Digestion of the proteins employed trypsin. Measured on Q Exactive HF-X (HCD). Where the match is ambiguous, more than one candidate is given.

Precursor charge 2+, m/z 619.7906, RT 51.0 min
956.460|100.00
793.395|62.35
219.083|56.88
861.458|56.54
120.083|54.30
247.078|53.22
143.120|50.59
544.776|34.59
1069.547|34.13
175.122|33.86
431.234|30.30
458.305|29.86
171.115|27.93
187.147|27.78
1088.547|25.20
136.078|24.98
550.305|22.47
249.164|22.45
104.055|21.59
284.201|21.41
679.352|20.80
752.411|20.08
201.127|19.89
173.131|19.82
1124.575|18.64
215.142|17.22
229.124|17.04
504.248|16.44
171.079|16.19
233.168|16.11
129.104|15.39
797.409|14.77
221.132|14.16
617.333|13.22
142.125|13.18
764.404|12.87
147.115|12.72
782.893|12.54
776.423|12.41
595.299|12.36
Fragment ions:
147.12  y1
504.25  y4
617.33  y5
764.40  y6
861.46  y7
431.23  y7++
247.08  b2
129.10  y1-H2O
219.08  a2
104.06  imm. M
120.08  imm. F
Match: DMMPFIDQNK (0.99)
Mods: none | Molecular formula: C53H83N13O17S2 | Calculated mass: 1237.5471 Da | Mass error: +15.7 ppm | Explained intensity: 31% | Protein match: Ketol-acid reductoisomerase (NADP(+)) (ilvC, A0A1D2JR28) | Observed mass: 1237.567 Da | Residues whose order the peaks leave open: D1-M2, D7-N9